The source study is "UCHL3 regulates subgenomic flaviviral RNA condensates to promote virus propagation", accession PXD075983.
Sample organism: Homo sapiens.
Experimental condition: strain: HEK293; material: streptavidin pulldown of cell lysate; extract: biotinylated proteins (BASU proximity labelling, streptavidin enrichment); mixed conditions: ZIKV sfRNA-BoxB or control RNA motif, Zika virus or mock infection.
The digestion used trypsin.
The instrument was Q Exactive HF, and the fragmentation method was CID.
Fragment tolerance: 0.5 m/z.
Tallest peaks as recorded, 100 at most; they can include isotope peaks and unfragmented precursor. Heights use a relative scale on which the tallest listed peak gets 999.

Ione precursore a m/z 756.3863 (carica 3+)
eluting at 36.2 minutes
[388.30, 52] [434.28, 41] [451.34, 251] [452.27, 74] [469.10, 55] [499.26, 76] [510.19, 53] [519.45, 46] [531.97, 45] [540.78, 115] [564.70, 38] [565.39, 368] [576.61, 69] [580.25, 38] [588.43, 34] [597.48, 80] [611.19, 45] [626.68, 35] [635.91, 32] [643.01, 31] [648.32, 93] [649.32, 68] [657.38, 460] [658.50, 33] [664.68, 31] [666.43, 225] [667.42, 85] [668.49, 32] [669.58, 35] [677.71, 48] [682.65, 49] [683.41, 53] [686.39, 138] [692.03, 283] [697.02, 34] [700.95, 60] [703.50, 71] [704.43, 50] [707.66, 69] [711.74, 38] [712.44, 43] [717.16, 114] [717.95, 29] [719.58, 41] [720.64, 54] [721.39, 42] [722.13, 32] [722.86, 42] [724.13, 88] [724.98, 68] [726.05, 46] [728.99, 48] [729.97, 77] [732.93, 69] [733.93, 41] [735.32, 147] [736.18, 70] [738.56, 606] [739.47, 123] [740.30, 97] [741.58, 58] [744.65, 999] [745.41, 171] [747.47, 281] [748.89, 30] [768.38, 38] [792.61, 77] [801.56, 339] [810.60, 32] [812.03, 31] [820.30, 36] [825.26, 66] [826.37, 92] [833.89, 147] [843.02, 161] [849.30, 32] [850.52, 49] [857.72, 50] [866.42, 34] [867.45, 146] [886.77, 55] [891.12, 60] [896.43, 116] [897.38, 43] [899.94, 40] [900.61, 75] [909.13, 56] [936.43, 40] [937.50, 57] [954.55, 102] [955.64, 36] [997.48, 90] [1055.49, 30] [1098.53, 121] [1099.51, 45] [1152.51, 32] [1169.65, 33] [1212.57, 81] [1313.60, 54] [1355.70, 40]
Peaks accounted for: y1+ = 451.34, y2+ = 565.39, y3+ = 666.43, y5+ = 867.45, y6+ = 954.55, y7+ = 1055.49, y8+ = 1169.65, y9++ = 635.91, y10++ = 686.39, b2+ = 580.25, b4+ = 768.38, b5+ = 896.43, b6+ = 997.48, b7+ = 1098.53, b8+ = 1212.57, b9+ = 1313.60, b9++ = 657.38, b12++ = 801.56, y6-NH3+ = 937.50, b7-H2O++ = 540.78, b10-H2O++ = 692.03, b13-H2O++ = 843.02, b9-H2O++ or y3-H2O+ = 648.32, b5+ iso1 = 897.38, y6+ iso1 = 955.64, b7+ iso1 = 1099.51
Sequences that fit: {"[TMTpro]-M[Oxidation]QSTQTTNTSNSTNK[TMTpro]": "99%"}
Chemical formula: C78[13C]14H157N23[15N]4O36S; Calculated monoisotopic mass: 2266.1356 Da; Precursor error: +0.6 ppm; Matched intensity: 37%; Cleavages seen: 11 of 14; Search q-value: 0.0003; Protein match: Terminal nucleotidyltransferase 4B (TENT4B, Q8NDF8); Organism: Homo sapiens; Order taken from the database: M1-Q2, S3-T4, N11-S12